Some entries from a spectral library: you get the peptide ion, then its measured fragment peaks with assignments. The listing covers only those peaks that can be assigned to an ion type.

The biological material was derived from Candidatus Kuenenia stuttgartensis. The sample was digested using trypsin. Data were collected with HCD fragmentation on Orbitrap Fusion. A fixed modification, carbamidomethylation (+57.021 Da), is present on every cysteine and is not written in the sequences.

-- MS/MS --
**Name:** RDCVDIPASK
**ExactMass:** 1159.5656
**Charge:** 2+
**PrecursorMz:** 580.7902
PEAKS
(129.103,0.12) "y1-H2O"
(130.087,0.07) "y1-NH3"
(141.103,0.02) "int. PA-CO"
(147.114,0.12) "y1"
(169.098,0.06) "int. PA"
(216.136,0.08) "y2-H2O"
(234.146,0.31) "y2"
(249.161,0.06) "y5-H2O 2+"
(256.131,0.07) "int. PAS"
(272.137,0.03) "b2"
(305.184,0.04) "y3"
(323.635,0.02) "b5 2+"
(380.179,0.02) "b6 2+"
(384.226,0.06) "y4-H2O"
(402.237,0.43) "y4"
(428.705,0.03) "b7 2+"
(497.311,0.03) "y5-H2O"
(515.321,0.19) "y5"
(571.788,0.07) "parent-H2O 2+"
(629.238,0.06) "b5-NH3"
(646.265,1.00) "b5"
(731.355,0.03) "a6"
(742.323,0.03) "b6-NH3"
(759.349,0.70) "b6"
(899.445,0.16) "a8"
(927.440,0.30) "b8"
(986.478,0.05) "a9"
(996.462,0.03) "b9-H2O"
(1014.472,0.15) "b9"
Posterior probability: 0.99

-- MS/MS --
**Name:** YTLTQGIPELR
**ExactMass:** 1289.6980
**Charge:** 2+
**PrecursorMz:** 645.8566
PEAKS
(136.077,0.29) "imm. Y"
(175.120,0.09) "y1"
(187.145,0.12) "int. TL-CO"
(197.130,0.05) "int. TL-H2O"
(215.140,0.13) "int. TL"
(230.115,0.07) "int. TQ"
(237.125,0.26) "a2"
(247.109,0.36) "b2-H2O"
(265.120,0.28) "b2"
(288.205,0.27) "y2"
(340.189,0.04) "int. IPE"
(360.194,0.20) "b3-H2O"
(397.732,0.04) "y7-H2O 2+"
(400.221,0.06) "y3-NH3"
(461.242,0.07) "b4-H2O"
(479.252,0.05) "b4"
(497.274,0.12) "y4-NH3"
(504.798,0.05) "y9-H2O 2+"
(514.301,0.99) "y4"
(627.386,0.11) "y5"
(684.408,1.00) "y6"
(794.457,0.05) "y7-H2O"
(795.440,0.14) "y7-NH3"
(812.467,0.59) "y7"
(913.515,0.86) "y8"
(1026.599,0.48) "y9"
(1127.648,0.09) "y10"
Posterior probability: 0.99

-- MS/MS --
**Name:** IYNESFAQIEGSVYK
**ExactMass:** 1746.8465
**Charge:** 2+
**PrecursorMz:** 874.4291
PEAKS
(136.076,0.57) "imm. Y"
(216.099,0.13) "int. NE-CO"
(244.094,0.36) "int. NE"
(249.161,0.82) "a2"
(277.156,0.43) "b2"
(278.115,0.22) "int. YN"
(310.177,0.24) "y2"
(313.116,0.21) "int. NES-H2O"
(331.126,0.13) "int. NES"
(391.200,0.30) "b3"
(407.158,0.19) "int. YNE"
(553.301,0.45) "y5"
(682.344,0.55) "y6"
(795.428,0.47) "y7"
(906.460,0.16) "y8-NH3"
(923.487,0.47) "y8"
(994.525,1.00) "y9"
(1141.594,0.64) "y10"
(1228.626,0.88) "y11"
(1357.668,0.31) "y12"
(1471.713,0.55) "y13"
Posterior probability: 0.99

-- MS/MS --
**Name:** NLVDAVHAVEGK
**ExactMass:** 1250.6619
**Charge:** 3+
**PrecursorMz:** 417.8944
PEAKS
(129.103,0.34) "y1-H2O"
(130.087,0.12) "y1-NH3"
(147.114,0.14) "y1"
(185.166,0.36) "int. LV-CO"
(186.125,0.11) "y2-H2O"
(187.072,0.13) "int. DA"
(187.109,0.14) "y2-NH3"
(200.141,1.00) "a2"
(204.135,0.56) "y2"
(209.105,0.21) "int. HA"
(213.161,0.10) "int. LV"
(215.104,0.26) "int. VD"
(228.136,0.15) "b2"
(286.141,0.26) "int. VDA"
(308.173,0.25) "int. AVH"
(315.168,0.21) "y3-H2O"
(320.676,0.43) "y6 2+"
(333.179,0.17) "y3"
(370.210,0.12) "y7 2+"
(405.729,0.11) "y8 2+"
(423.201,0.14) "int. DAVH"
(432.248,0.23) "y4"
(437.217,0.17) "int. HAVE"
(463.243,0.30) "y9 2+"
(503.285,0.49) "y5"
(640.345,0.57) "y6"
(739.414,0.11) "y7"
(925.479,0.15) "y9"
Posterior probability: 0.99

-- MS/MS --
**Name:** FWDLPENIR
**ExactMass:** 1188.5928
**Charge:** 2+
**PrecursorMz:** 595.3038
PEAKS
(120.082,0.33) "imm. F"
(159.093,0.07) "imm. W"
(175.120,0.05) "y1"
(302.115,0.11) "int. WD"
(306.162,0.34) "a2"
(314.676,0.02) "y5 2+"
(334.157,0.20) "b2"
(341.147,0.03) "int. PEN"
(385.222,0.02) "y3-NH3"
(402.248,0.06) "y3"
(415.200,0.02) "int. WDL"
(449.184,0.38) "b3"
(454.232,0.02) "int. LPEN"
(513.259,0.03) "y8-NH3 2+"
(531.291,0.03) "y4"
(562.269,0.02) "b4"
(611.318,0.06) "y5-NH3"
(628.345,0.96) "y5"
(741.429,0.47) "y6"
(838.447,0.02) "y7-H2O"
(839.430,0.02) "y7-NH3"
(856.457,1.00) "y7"
(1042.536,0.08) "y8"
Posterior probability: 0.99